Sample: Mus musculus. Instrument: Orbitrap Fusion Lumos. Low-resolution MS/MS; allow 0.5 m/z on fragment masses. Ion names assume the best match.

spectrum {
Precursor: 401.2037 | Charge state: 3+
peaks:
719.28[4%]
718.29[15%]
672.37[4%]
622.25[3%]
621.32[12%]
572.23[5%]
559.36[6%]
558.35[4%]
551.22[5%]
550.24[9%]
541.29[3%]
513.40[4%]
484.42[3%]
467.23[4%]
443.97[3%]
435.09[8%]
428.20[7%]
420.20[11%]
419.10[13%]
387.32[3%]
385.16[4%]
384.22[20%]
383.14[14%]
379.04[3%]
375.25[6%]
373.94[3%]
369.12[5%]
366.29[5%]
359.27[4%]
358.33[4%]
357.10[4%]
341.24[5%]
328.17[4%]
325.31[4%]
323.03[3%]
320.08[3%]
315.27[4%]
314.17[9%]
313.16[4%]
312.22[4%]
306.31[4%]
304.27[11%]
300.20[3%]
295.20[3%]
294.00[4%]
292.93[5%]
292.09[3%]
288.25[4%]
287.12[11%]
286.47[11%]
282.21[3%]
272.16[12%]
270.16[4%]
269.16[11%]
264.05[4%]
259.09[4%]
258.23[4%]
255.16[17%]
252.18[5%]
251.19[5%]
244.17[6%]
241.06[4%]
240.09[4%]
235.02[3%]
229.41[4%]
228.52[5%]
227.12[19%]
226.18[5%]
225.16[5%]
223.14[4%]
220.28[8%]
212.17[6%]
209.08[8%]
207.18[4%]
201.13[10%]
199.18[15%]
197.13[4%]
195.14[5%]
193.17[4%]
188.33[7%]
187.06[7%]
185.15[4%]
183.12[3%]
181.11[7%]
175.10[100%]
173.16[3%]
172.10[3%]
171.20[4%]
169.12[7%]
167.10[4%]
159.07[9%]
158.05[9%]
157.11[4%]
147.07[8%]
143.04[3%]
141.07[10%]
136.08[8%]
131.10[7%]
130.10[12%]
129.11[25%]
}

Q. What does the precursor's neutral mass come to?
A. 1200.589 Da, calculated as (m/z − 1.00728) × 3.

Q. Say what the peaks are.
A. {"y(1)": 175.10, "y(2)": 272.16, "y(4)": 550.24, "y(5)": 621.32, "y(6)": 718.29, "y(1)-NH3": 158.05, "y(2)-NH3": 255.16, "b(7)-H2O++": 383.14, "y(5) iso1": 622.25, "y(6) iso1": 719.28}

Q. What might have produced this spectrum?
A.
- KM(+15.99)AHPAMFPR: almost certain, 99%

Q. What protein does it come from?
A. TSC22 domain family protein 1 (Tsc22d1, P62500), residues 21 to 30.

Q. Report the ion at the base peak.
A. Assignment for m/z 175.10: y(1), i.e. the last residue (R), charge 1+.

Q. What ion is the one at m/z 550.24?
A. Ion: y(4). m/z: 550.24. Corresponds to the last 4 residues (MFPR), charge 1+.

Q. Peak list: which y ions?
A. y1, y2, y4, y5 and y6.